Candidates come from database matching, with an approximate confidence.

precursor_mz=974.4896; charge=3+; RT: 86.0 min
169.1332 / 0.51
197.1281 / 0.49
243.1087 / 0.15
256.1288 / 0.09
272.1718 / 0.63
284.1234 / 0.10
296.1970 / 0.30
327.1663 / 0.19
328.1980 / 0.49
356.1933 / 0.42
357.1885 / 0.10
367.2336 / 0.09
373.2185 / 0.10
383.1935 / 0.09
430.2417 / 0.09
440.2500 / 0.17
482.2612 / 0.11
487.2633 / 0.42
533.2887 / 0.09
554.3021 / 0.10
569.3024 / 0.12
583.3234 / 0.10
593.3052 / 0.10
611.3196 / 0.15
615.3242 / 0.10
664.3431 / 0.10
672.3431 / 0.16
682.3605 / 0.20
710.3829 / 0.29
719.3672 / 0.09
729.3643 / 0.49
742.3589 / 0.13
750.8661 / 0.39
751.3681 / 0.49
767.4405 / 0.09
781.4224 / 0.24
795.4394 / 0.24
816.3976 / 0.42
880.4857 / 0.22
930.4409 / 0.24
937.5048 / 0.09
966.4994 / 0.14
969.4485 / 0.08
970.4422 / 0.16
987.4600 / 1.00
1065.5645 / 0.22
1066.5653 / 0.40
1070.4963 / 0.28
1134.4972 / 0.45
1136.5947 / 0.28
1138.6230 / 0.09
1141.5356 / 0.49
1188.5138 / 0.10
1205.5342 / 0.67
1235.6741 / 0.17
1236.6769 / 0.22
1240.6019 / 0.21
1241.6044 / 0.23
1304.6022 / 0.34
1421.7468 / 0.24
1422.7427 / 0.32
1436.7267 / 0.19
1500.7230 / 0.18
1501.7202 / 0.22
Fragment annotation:
| m/z | ion |
|---|---|
| 987.4600 | y11 |
| 1205.5342 | y13 |
| 272.1718 | y2 |
| 169.1332 | int(PV-CO) |
| 328.1980 | a5 |
| 1141.5356 | y13-CH4SO |
| 197.1281 | int(PV) |
| 729.3643 | y8 |
| 751.3681 | y16²⁺ iso1 |
| 1134.4972 | y12 |
| 816.3976 | y9 |
| 356.1933 | b5 |
| 487.2633 | y5 |
| 750.8661 | y16²⁺ |
| 1304.6022 | y14 |
| 1422.7427 | b18 iso1 |
| 296.1970 | int(PVV) |
| 1070.4963 | y12-CH4SO |
| 795.4394 | b10 |
| 930.4409 | y10 |
| 1421.7468 | b18 |
| 1241.6044 | y14-CH4SO iso1 |
| 1236.6769 | b16 iso1 |
| 1501.7202 | y16 iso1 |
| 1065.5645 | b14 |
| 1240.6019 | y14-CH4SO |
| 1436.7267 | y16-CH4SO |
| 327.1663 | int(PSAA) |
| 1500.7230 | y16 |
| 440.2500 | int(PSAAI) |
| 1235.6741 | b16 |
| 970.4422 | y11-NH3 |
| 672.3431 | y7 |
| 243.1087 | b4 |
| 611.3196 | b8 |
| 966.4994 | b13 |
| 742.3589 | y16-NH3²⁺ |
| 373.2185 | y3 |
| 593.3052 | b8-H2O |
| 664.3431 | b9-H2O |
| 583.3234 | a8 |
| 284.1234 | int(GEP) |
| 1188.5138 | y13-NH3 |
| 615.3242 | y6 |
| 367.2336 | int(PVVA) |
| 383.1935 | int(VGEP) |
| 767.4405 | a10 |
| 430.2417 | y4 |
| 256.1288 | int(PSA) |
| 969.4485 | y11-H2O |
Putative IDs: {"GAGGLPSAAIGGGVAVGEPVVAM[+15.9949]GNSGGQGGTPR": "99%"}
Formula: C121H201N39O43S
Monoisotopic mass: 2920.4461 Da
Intensity explained: 85%
Bonds covered: 21 of 33
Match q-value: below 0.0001
Source protein: Serine protease, putative (MT0133, L7N4F0)
Location: 134-167
Organism: Mycobacterium tuberculosis
Neutral mass: 2920.447 Da

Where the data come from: The analysed material came from Mycobacterium tuberculosis H37Rv. Enzymatic digestion was performed using trypsin. The experiment used Orbitrap Eclipse as its mass spectrometer.